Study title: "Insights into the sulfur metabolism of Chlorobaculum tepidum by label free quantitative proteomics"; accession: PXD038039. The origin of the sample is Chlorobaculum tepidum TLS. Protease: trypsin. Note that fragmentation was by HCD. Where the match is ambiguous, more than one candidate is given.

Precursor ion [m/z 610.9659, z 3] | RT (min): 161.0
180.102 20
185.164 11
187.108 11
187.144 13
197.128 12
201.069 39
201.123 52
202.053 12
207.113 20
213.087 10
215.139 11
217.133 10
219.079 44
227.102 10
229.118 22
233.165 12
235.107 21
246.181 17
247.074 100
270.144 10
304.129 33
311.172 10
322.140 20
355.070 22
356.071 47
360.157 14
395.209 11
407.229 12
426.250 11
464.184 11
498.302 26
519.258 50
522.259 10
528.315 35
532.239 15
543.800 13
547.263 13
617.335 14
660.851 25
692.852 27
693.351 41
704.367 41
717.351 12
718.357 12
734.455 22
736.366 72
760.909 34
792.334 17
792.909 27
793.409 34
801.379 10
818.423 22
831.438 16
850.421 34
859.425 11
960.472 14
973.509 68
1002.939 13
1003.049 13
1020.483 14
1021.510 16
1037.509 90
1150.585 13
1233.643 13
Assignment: MDLSSFLPFRDEM(ox)VK 0.99
PTMs: oxidation on M13
Theoretical neutral mass: 1829.8692 Da
Error: +3.6 ppm
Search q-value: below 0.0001
Source protein: Uncharacterized protein (CT1184, Q8KD70)
Location: 1-15
Organism: Chlorobaculum tepidum
Measured neutral mass: 1829.876 Da
Assignments:
- a2, 219.079
- y2, 246.181
- b2, 247.074
- int SSF-18, 304.129
- int SSF, 322.140
- b3, 360.157
- y8(2+), 519.258
- y4, 522.259
- y11-64(2+), 660.851
- y11(2+), 692.852
- y11(2+) 13C, 693.351
- y12-64(2+), 704.367
- y12(2+), 736.366
- y13-64(2+), 760.909
- int PFRDEM(ox), 792.334
- y13(2+), 792.909
- y13(2+) 13C, 793.409
- y14-64(2+), 818.423
- y14(2+), 850.421
- y8-64, 973.509
- b9-18, 1020.483
- y8, 1037.509
- y9, 1150.585